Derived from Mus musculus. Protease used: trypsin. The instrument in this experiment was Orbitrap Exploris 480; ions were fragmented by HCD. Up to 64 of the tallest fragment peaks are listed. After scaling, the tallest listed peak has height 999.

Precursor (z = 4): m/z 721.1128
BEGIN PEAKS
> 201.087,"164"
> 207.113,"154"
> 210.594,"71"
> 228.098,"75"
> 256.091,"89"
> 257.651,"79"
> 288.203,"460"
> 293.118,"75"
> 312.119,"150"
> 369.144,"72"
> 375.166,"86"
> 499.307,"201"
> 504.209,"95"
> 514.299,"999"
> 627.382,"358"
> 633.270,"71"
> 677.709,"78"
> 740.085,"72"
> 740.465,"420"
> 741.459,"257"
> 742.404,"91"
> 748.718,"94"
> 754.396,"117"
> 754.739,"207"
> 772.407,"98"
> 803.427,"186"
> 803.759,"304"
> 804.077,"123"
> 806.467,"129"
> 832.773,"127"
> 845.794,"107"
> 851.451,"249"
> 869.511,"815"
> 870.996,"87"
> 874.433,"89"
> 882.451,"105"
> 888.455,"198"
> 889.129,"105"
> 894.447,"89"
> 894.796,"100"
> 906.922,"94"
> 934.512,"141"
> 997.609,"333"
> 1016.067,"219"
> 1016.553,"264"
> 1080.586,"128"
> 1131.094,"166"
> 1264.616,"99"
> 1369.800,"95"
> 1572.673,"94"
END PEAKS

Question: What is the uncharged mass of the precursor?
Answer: That works out to 2880.422 Da: (m/z − 1.00728) × 4.

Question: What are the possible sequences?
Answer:
* EAEGSFTEYEKEIEELKELLPEIR	0.99

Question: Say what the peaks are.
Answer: [(201.087, "b2"), (257.651, "y4++"), (288.203, "y2"), (312.119, "b3-H2O"), (369.144, "b4-H2O"), (499.307, "y8++"), (514.299, "y4"), (627.382, "y5"), (677.709, "y16+++"), (740.465, "y6"), (754.396, "y18+++"), (803.427, "y19+++"), (803.759, "y19+++ 13C"), (851.451, "y21+++"), (869.511, "y7"), (894.447, "y22+++"), (934.512, "y15++"), (997.609, "y8"), (1016.067, "y16++"), (1080.586, "y17++"), (1131.094, "y18++")]

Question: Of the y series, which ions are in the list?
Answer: y2, y4, y5, y6, y7, y8, y15, y16, y17, y18, y19, y21 and y22.